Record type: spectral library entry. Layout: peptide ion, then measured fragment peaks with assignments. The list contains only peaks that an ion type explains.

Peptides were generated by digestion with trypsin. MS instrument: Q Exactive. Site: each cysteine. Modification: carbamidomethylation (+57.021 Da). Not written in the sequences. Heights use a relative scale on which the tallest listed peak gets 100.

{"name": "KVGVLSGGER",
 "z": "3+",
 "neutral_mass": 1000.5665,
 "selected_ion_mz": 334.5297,
 "productMz": [102.054, 112.087, 129.102, 145.060, 157.098, 175.119, 187.071, 200.175, 210.161, 211.143, 268.165, 287.134, 304.162, 356.265, 361.183, 384.260, 401.178, 418.205, 487.226, 505.238],
 "relInt": [13, 5, 31, 7, 5, 49, 3, 6, 3, 5, 6, 3, 6, 19, 24, 34, 6, 71, 6, 100],
 "ann": ["immonium E", "immonium R-NH3", "int(VG-CO)", "int(SG)", "int(VG)", "y(1)", "int(GE)", "a(2)", "b(2)-H2O", "b(2)-NH3", "b(3)-NH3", "y(2)-NH3", "y(2)", "a(4)", "y(3)", "b(4)", "y(4)-NH3", "y(4)", "y(5)-H2O", "y(5)"]}
Probability: 99%

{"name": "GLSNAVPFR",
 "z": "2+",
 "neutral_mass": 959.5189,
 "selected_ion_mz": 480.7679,
 "productMz": [112.087, 120.081, 143.118, 158.092, 171.113, 175.119, 186.087, 202.082, 217.134, 240.134, 245.129, 273.119, 305.162, 322.187, 402.214, 419.242, 518.310, 589.348, 703.384, 790.423],
 "relInt": [4, 31, 100, 11, 32, 61, 7, 21, 10, 5, 12, 23, 5, 5, 41, 86, 49, 42, 26, 47],
 "ann": ["immonium R-NH3", "immonium F", "a(2)", "y(1)-NH3", "b(2)", "y(1)", "int(NA)", "int(SN)", "int(PF-CO)", "b(3)-H2O", "int(PF)", "int(SNA)", "y(2)-NH3", "y(2)", "y(3)-NH3", "y(3)", "y(4)", "y(5)", "y(6)", "y(7)"]}
Probability: 99%

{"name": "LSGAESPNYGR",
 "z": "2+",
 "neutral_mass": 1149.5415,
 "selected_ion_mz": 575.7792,
 "productMz": [173.129, 175.120, 240.135, 606.297, 693.329, 822.362, 950.425, 1037.455],
 "relInt": [25, 17, 44, 86, 80, 30, 100, 67],
 "ann": ["a(2)", "y(1)", "b(3)-H2O", "y(5)", "y(6)", "y(7)", "y(9)", "y(10)"]}
Probability: 99%

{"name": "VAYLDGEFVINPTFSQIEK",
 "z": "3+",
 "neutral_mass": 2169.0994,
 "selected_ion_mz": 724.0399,
 "productMz": [101.071, 120.081, 129.102, 130.086, 136.075, 143.117, 147.112, 171.113, 181.096, 185.164, 187.071, 199.107, 207.112, 212.102, 213.160, 216.098, 219.148, 221.129, 228.133, 235.107, 247.143, 249.122, 258.143, 276.154, 277.119, 286.139, 302.097, 334.138, 334.175, 363.166, 389.237, 392.182, 433.207, 449.164, 463.214, 561.264, 604.330, 674.349, 748.344, 751.399, 852.445, 895.406, 931.484, 949.496, 1063.533, 1176.617],
 "relInt": [9, 56, 12, 3, 100, 22, 9, 34, 8, 4, 8, 13, 8, 4, 3, 16, 9, 4, 10, 11, 10, 5, 13, 14, 6, 3, 22, 15, 20, 7, 12, 5, 12, 11, 3, 18, 25, 10, 13, 31, 26, 6, 5, 96, 14, 4],
 "ann": ["immonium Q", "immonium F", "y(1)-H2O", "y(1)-NH3", "immonium Y", "a(2)", "y(1)", "b(2)", "int(PT-H2O)", "int(VI-CO)", "int(GE)", "int(PT)", "int(AY-CO)", "int(NP)", "int(VI)", "int(SQ)", "int(FV-CO)", "int(TF-CO)", "int(IN)", "int(AY)", "int(FV)", "int(TF)", "y(2)-H2O", "y(2)", "int(EF)", "int(LDG)", "int(DGE)", "int(GEF)", "b(3)", "int(FSQ)", "y(3)", "int(YLD)", "int(GEFV)", "int(DGEF)", "int(AYLD)", "int(PTFSQ)", "y(5)", "int(PTFSQI)", "b(7)", "y(6)", "y(7)", "b(8)", "y(8)-H2O", "y(8)", "y(9)", "y(10)"]}
Probability: 99%

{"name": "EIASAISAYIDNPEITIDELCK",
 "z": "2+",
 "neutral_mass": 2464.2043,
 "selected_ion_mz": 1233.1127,
 "productMz": [212.103, 215.140, 227.102, 230.114, 243.135, 296.161, 307.144, 314.172, 322.140, 340.188, 341.147, 343.198, 383.193, 401.204, 420.228, 435.224, 444.247, 454.230, 472.242, 531.261, 549.272, 567.315, 585.324, 654.346, 664.297, 669.348, 777.379, 878.429, 888.439, 991.513, 1217.608, 1331.656, 1446.679, 1559.772, 1722.824, 1793.843, 1880.883, 1993.969],
 "relInt": [9, 18, 6, 4, 10, 10, 21, 10, 4, 10, 4, 6, 35, 7, 13, 6, 5, 41, 29, 8, 20, 9, 9, 4, 51, 5, 17, 81, 4, 20, 100, 47, 24, 25, 47, 12, 57, 6],
 "ann": ["int(NP)", "a(2)", "int(PE)", "int(ASA)", "b(2)", "b(3)-H2O", "y(2)", "b(3)", "int(SAY)", "int(PEI)", "int(NPE)", "int(IASA)", "b(4)-H2O", "b(4)", "y(3)", "int(ISAY)", "a(5)", "b(5)-H2O", "b(5)", "y(4)-H2O", "y(4)", "b(6)-H2O", "b(6)", "b(7)-H2O", "y(5)", "int(PEITID)", "y(6)", "y(7)", "b(9)-H2O", "y(8)", "y(10)", "y(11)", "y(12)", "y(13)", "y(14)", "y(15)", "y(16)", "y(17)"]}
Probability: 99%